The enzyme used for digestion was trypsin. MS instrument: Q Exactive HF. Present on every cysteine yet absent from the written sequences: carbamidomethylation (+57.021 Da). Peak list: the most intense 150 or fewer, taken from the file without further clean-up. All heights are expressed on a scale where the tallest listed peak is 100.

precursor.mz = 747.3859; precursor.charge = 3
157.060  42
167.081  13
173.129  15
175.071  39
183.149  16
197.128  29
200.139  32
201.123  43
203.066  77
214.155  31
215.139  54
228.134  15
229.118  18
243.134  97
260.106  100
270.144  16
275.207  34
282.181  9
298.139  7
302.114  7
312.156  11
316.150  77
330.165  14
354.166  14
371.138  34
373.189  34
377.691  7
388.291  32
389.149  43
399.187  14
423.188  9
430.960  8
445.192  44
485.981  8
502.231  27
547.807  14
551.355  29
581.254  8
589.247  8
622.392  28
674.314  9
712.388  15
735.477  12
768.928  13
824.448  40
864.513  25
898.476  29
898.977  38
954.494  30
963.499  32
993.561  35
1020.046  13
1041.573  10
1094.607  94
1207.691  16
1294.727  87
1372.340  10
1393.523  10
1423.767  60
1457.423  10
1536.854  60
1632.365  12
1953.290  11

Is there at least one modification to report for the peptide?
Nope.

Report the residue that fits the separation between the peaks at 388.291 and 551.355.
Between the peaks lies a gap of 163.064, matching tyrosine (Y), for which the residue mass is 163.063.

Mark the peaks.
y2 (275.207) | y3 (388.291) | y4 (551.355) | y5 (622.392) | y6 (735.477) | y7 (864.513) | y8 (993.561) | y9 (1094.607) | y9^2+ (547.807) | y10 (1207.691) | y11 (1294.727) | y12 (1423.767) | y12^2+ (712.388) | y13 (1536.854) | y13^2+ (768.928) | y15^2+ (898.476) | b2 (203.066) | b3 (316.150) | b4 (445.192) | y14-NH3^2+ (824.448) | y16-NH3^2+ (954.494) | b3-H2O (298.139) | a2 (175.071) | int. SL-CO (173.129) | int. LT-H2O (197.128) | int. SL (201.123) | int. LT (215.139) | int. DL (229.118) | int. LE (243.134) | int. MQ (260.106) | int. IES-H2O (312.156) | int. IES (330.165) | int. EMQ-H2O (371.138) | int. MQI (373.189) | int. EMQ (389.149) | int. LEMQ (502.231) | y15^2+ iso1 (898.977)

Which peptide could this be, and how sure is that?
SDLEMQIESLTEELAYLKK (confidence 0.99)